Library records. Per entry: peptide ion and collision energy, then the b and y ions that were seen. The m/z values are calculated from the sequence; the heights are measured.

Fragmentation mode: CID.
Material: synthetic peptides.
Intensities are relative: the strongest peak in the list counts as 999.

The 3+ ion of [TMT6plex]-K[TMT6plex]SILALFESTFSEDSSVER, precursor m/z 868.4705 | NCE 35
294.218 12 b1^2+
304.162 37 y2
337.734 85 b2^2+
394.276 244 b3^2+
403.230 37 y3
411.185 24 y7^2+
450.818 426 b4^2+
486.336 999 b5^2+
490.262 97 y4
528.236 24 y9^2+
542.878 804 b6^2+
577.294 414 y5
578.759 134 y10^2+
587.428 37 b1
616.413 500 b7^2+
622.276 12 y11^2+
674.460 37 b2
680.934 901 b8^2+
692.321 268 y6
724.450 451 b9^2+
760.331 85 y13^2+
774.974 487 b10^2+
787.544 73 b3
816.873 49 y14^2+
821.364 305 y7
848.508 609 b11^2+
852.392 73 y15^2+
892.024 280 b12^2+
900.628 73 b4
908.396 792 y8
908.934 378 y16^2+
956.545 195 b13^2+
965.476 12 y17^2+
971.665 134 b5
1008.992 24 y18^2+
1014.059 548 b14^2+
1055.464 560 y9
1057.575 280 b15^2+
1084.749 146 b6
1101.091 24 b16^2+
1150.625 73 b17^2+
1156.512 305 y10
1215.146 244 b18^2+
1231.818 61 b7
1243.544 500 y11
1360.860 49 b8
1372.586 256 y12
1447.892 24 b9
1519.655 195 y13
1632.739 49 y14
1703.776 37 y15
1816.860 12 y16

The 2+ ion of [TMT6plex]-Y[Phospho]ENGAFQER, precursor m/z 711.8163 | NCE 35
304.162 140 y2
354.177 40 y6^2+
432.220 280 y3
473.200 270 b1
579.289 500 y4
602.242 470 b2
650.326 290 y5
707.347 70 y6
716.285 130 b3
773.307 340 b4
821.390 579 y7
844.344 999 b5
950.433 230 y8
991.412 729 b6
1119.471 500 b7
1248.514 699 b8

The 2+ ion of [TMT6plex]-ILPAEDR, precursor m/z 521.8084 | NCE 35
175.119 410 y1
290.146 779 y2
343.254 300 b1
456.338 539 b2
490.226 30 y4
553.391 20 b3
587.278 280 y5
624.428 160 b4
700.362 290 y6
753.471 999 b5
868.498 609 b6

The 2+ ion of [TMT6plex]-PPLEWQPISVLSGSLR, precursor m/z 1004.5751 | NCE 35
327.223 20 b1
424.276 10 b2
432.257 30 y4
519.289 80 y5
537.360 180 b3
632.373 80 y6
666.402 719 b4
731.441 80 y7
818.473 160 y8
841.467 40 y15^2+
852.482 350 b5
931.557 40 y9
980.540 979 b6
1028.610 999 y10
1077.593 20 b7
1156.668 320 y11
1190.677 190 b8
1277.709 80 b9
1342.748 759 y12
1376.778 80 b10
1471.790 200 y13
1489.862 90 b11
1576.894 40 b12
1584.874 60 y14
1633.915 40 b13
1681.927 320 y15
1720.947 30 b14
1834.031 100 b15

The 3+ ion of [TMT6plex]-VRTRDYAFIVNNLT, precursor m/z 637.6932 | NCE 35
429.261 60 b5^2+
546.312 10 b7^2+
560.304 999 y5
619.846 20 b8^2+
676.388 70 b9^2+
725.922 110 b10^2+
782.943 80 b11^2+
839.965 869 b12^2+
896.507 140 b13^2+

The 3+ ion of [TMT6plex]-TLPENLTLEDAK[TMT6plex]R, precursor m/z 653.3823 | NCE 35
302.211 614 y3^2+
331.218 169 b1
359.724 229 y4^2+
424.245 12 y5^2+
444.302 337 b2
480.787 72 y6^2+
531.311 84 y7^2+
532.377 12 y2
587.853 48 y8^2+
603.414 120 y3
644.875 241 y9^2+
670.397 169 b4
709.396 24 y10^2+
718.441 72 y4
757.922 999 y11^2+
784.440 217 b5
814.464 217 y12^2+
847.484 96 y5
892.514 518 b12^2+
897.524 84 b6
960.568 48 y6
998.572 60 b7
1061.615 72 y7
1111.656 12 b8
1240.699 84 b9
1355.726 229 b10

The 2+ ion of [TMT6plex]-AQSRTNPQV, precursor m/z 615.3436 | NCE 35
246.145 20 y2
301.207 140 b1
336.703 70 b4^2+
343.198 350 y3
387.227 40 b5^2+
401.214 50 y7^2+
429.266 160 b2
444.248 779 b6^2+
457.241 40 y4
492.775 230 b7^2+
516.298 90 b3
556.804 999 b8^2+
558.288 70 y5
672.399 80 b4
714.389 60 y6
773.447 70 b5
801.421 170 y7
887.490 370 b6
929.480 280 y8

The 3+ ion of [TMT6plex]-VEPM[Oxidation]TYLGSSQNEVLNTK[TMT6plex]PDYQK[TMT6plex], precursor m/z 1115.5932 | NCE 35
376.276 154 y1
458.281 461 b2
618.871 154 y6^2+
667.398 768 y3
669.395 154 y7^2+
726.417 154 y8^2+
782.425 230 y4
782.959 77 y9^2+
803.417 77 b5
832.493 307 y10^2+
879.477 999 y5
897.014 77 y11^2+
1061.581 307 y14^2+
1079.564 384 b7
1133.608 307 y16^2+
1190.150 154 y17^2+
1233.651 538 b18^2+
1236.735 154 y6
1271.681 154 y18^2+
1322.205 77 y19^2+
1337.783 154 y7
1339.691 768 b20^2+
1444.249 538 y21^2+
1451.826 307 y8
1485.252 77 b22^2+
1508.771 77 y22^2+
1564.910 230 y9

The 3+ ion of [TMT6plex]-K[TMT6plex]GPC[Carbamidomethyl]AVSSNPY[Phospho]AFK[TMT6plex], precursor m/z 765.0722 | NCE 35
294.218 20 b1^2+
371.255 10 b3^2+
376.276 190 y1
451.270 40 b4^2+
467.735 340 y5^2+
486.789 110 b5^2+
523.344 70 y2
524.757 50 y6^2+
536.323 150 b6^2+
568.273 10 y7^2+
579.839 110 b7^2+
587.428 40 b1
594.381 100 y3
611.789 10 y8^2+
623.355 130 b8^2+
644.450 30 b2
661.323 20 y9^2+
680.376 999 b9^2+
728.903 100 b10^2+
741.502 50 b3
837.411 50 y4
850.418 40 b11^2+
853.894 10 y13^2+
885.936 60 b12^2+
901.533 20 b4
934.464 519 y5
959.470 40 b13^2+
972.570 20 b5
1048.507 50 y6
1071.639 70 b6
1135.539 40 y7
1158.671 20 b7
1222.571 40 y8
1245.703 20 b8
1321.639 20 y9
1359.745 90 b9

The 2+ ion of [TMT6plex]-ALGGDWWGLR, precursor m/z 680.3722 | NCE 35
301.207 100 b1
345.224 10 y3
414.291 70 b2
471.313 30 b3
528.334 20 b4
531.304 30 y4
643.361 919 b5
717.383 999 y5
829.441 120 b6
832.410 10 y6
889.432 30 y7
946.453 150 y8
1015.520 80 b7
1059.537 140 y9
1072.541 90 b8
1185.625 60 b9